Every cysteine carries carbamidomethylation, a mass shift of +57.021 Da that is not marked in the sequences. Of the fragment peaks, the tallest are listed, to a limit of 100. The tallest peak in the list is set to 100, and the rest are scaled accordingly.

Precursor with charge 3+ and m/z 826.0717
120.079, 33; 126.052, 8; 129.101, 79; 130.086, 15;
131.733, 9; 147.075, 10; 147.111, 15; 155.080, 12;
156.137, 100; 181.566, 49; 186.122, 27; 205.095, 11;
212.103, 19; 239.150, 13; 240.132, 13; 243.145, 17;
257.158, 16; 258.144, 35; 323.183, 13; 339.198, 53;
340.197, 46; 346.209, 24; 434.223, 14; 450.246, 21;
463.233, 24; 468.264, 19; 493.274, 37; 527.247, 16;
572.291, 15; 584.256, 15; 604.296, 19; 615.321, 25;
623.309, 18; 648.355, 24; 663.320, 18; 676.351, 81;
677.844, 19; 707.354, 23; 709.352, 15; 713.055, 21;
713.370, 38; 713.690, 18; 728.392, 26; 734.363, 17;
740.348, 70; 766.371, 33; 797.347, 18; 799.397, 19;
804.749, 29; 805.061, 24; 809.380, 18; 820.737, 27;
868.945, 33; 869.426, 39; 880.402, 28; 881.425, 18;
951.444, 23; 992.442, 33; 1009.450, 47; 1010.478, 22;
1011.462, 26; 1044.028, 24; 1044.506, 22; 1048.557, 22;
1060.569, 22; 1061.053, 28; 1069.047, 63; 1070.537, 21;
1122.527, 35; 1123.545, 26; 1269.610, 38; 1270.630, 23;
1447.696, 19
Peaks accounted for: 120.079 imm. F | 129.101 y1-H2O | 130.086 y1-NH3 | 147.111 y1 | 186.122 b2 | 212.103 PGG internal | 243.145 b3 | 257.158 y2-H2O | 258.144 y2-NH3 | 340.197 PGGK internal | 346.209 y3 | 493.274 y4 | 527.247 b5 | 584.256 b6 | 604.296 b13++ | 615.321 PGGKQF internal | 676.351 b8-CH4SO | 677.844 b14++ | 709.352 y6 | 740.348 b8 | 766.371 y7 | 868.945 y16++ | 880.402 y8 | 951.444 b11 | 992.442 y9-NH3 | 1009.450 y9 | 1044.028 y20++ | 1122.527 y10 | 1269.610 y11
Matches:
- GKGM[Oxidation]HGGVPGGKQFIENGSEFAQK - 99%
PTMs: oxidation on M4 | Formula: C107H166N32O34S | Monoisotopic mass: 2475.1965 Da | Precursor mass error: -1.3 ppm | Explained intensity: 46% | Cleavages seen: 16 of 23 | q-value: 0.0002 | Species: Homo sapiens | Neutral mass: 2475.193 Da | Order taken from the database: G1-K2, G7-V8, P9-G11, K12-Q13, S19-E20, A22-Q23

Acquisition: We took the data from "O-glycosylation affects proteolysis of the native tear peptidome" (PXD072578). The specimen is from Homo sapiens. Recorded for this sample: material: tear fluid; extract: endogenous peptides (10 kDa filtrate). Sample preparation did not include digestion with a protease. Setup: Orbitrap Eclipse, HCD.